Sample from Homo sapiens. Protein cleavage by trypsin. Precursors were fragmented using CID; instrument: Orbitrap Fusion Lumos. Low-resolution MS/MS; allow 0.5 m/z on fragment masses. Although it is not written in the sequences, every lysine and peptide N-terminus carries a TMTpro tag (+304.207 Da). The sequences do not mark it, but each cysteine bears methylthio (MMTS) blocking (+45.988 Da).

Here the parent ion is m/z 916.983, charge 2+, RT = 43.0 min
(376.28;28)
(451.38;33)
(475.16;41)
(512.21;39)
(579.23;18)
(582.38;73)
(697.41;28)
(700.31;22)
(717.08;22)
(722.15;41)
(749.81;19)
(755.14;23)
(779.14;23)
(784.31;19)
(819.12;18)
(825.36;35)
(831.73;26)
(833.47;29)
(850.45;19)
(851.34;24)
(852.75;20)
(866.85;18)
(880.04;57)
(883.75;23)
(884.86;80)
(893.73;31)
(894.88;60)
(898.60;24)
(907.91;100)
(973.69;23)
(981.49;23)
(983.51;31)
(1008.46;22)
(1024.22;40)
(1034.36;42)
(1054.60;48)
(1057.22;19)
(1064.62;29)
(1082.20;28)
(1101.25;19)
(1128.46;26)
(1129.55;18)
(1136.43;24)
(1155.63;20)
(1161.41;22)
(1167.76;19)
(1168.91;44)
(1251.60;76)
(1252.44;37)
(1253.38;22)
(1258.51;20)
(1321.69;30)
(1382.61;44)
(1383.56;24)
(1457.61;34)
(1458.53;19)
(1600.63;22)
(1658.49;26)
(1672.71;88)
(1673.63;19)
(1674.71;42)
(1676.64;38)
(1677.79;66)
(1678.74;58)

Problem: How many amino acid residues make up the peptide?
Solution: The peptide is 11 residues long.

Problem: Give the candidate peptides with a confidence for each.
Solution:
1) AVTESSEQDMK (confidence 0.99)

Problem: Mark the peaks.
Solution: 451.38: y(1) +K; 582.38: y(2) +M; 697.41: y(3) +D; 825.36: y(4) +Q; 1128.46: y(7) +SSE; 1457.61: y(10) +VTE; 376.28: b(1) +A; 475.16: b(2) +V; 1008.46: b(7); 1136.43: b(8) +Q; 1251.60: b(9) +D; 1382.61: b(10) +M; 907.91: precursor-H2O^2+; 1129.55: y(7) M+1; 1252.44: b(9) M+1; 1383.56: b(10) M+1; 1458.53: y(10) M+1

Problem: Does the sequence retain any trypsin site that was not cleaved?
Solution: None were missed.